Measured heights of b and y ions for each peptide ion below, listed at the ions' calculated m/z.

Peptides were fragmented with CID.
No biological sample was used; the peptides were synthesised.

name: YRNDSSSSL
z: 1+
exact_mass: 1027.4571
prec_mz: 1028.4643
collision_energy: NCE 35
mzs: [320.172,434.215,549.242,595.257,636.274,723.306,810.338,865.401,897.370]
intensities: [8,6,100,1,7,3,4,3,14]
ann: ["b_2","b_3","b_4","y_6","b_5","b_6","b_7","y_8","b_8"]

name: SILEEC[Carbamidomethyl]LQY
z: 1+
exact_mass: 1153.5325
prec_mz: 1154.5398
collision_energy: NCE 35
mzs: [423.224,443.250,572.293,583.254,712.297,732.323,841.340,845.407,954.424,973.466]
intensities: [1,2,7,13,7,24,8,60,23,100]
ann: ["y_3","b_4","b_5","y_4","y_5","b_6","y_6","b_7","y_7","b_8"]

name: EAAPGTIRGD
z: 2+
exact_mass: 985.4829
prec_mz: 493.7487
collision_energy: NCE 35
mzs: [201.087,272.124,347.167,358.190,393.709,427.230,429.227,460.251,561.299,618.321,715.373,786.410]
intensities: [3,12,7,100,13,1,2,9,2,3,38,3]
ann: ["b_2","b_3","y_3","y_7 2+","y_8 2+","b_9 2+","y_9 2+","y_4","y_5","y_6","y_7","y_8"]

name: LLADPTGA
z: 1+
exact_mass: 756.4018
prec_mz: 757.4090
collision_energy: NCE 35
mzs: [248.124,345.177,413.239,460.204,510.292,531.241,611.340,644.325,668.361]
intensities: [3,100,8,31,6,20,22,3,37]
ann: ["y_3","y_4","b_4","y_5","b_5","y_6","b_6","y_7","b_7"]

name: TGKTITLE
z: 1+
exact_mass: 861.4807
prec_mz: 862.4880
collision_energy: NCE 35
mzs: [287.171,388.219,501.303,576.324,602.351,704.419,715.435]
intensities: [2,5,27,2,23,7,100]
ann: ["b_3","b_4","b_5","y_5","b_6","y_6","b_7"]

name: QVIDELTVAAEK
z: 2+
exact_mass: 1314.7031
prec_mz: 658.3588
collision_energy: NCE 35
mzs: [228.134,276.155,309.676,341.218,347.193,418.230,430.740,456.245,488.253,517.298,544.795,585.288,594.330,618.346,698.372,731.430,799.420,860.472,898.488,969.525,975.499,1040.562,1088.583,1169.605]
intensities: [11,13,3,13,30,71,5,19,11,36,46,21,21,100,6,59,3,30,14,8,78,3,73,6]
ann: ["b_2","y_2","y_6 2+","b_3","y_3","y_4","y_8 2+","b_4","y_9 2+","y_5","y_10 2+","b_5","y_11 2+","y_6","b_6","y_7","b_7","y_8","b_8","b_9","y_9","b_10","y_10","b_11"]

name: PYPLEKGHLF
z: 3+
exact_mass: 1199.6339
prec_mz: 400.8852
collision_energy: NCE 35
mzs: [166.086,208.618,261.123,279.170,301.176,358.176,364.703,365.698,393.213,422.240,461.743,471.260,473.251,518.285,552.298,600.303,601.346,730.388,843.472]
intensities: [30,1,41,17,5,6,5,6,2,2,61,100,7,52,31,3,8,6,2]
ann: ["y_1","y_3 2+","b_2","y_2","y_5 2+","b_3","b_6 2+","y_6 2+","b_7 2+","y_7 2+","b_8 2+","b_4","y_4","b_9 2+","y_9 2+","b_5","y_5","y_6","y_7"]

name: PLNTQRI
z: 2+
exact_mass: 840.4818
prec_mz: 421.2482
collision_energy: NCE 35
mzs: [211.144,288.203,325.187,355.701,372.722,416.262,517.309,554.293,631.352,710.394,744.436]
intensities: [25,4,12,21,1,5,19,1,100,1,14]
ann: ["b_2","y_2","b_3","b_6 2+","y_6 2+","y_3","y_4","b_5","y_5","b_6","y_6"]

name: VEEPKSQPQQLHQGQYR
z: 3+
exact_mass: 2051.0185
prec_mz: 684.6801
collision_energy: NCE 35
mzs: [229.118,338.182,358.161,394.694,451.236,512.259,515.265,523.262,576.288,579.294,583.309,627.821,632.830,651.321,670.341,691.850,701.360,735.366,765.389,788.380,793.900,798.399,799.413,847.940,857.929,895.452,901.464,912.461,939.461,976.982,1023.511,1029.522,1151.569,1157.581,1254.634,1264.653]
intensities: [6,1,3,7,3,2,2,13,4,2,2,37,39,39,5,2,4,28,6,26,5,8,15,100,3,4,11,16,5,15,2,5,1,1,4,3]
ann: ["b_2","y_2","b_3","y_6 2+","y_7 2+","b_9 2+","y_8 2+","y_4","b_10 2+","y_9 2+","b_5","y_10 2+","b_11 2+","y_5","b_6","y_11 2+","b_12 2+","y_12 2+","b_13 2+","y_6","b_14 2+","b_7","y_13 2+","y_14 2+","b_15 2+","b_8","y_7","y_15 2+","b_16 2+","y_16 2+","b_9","y_8","b_10","y_9","y_10","b_11"]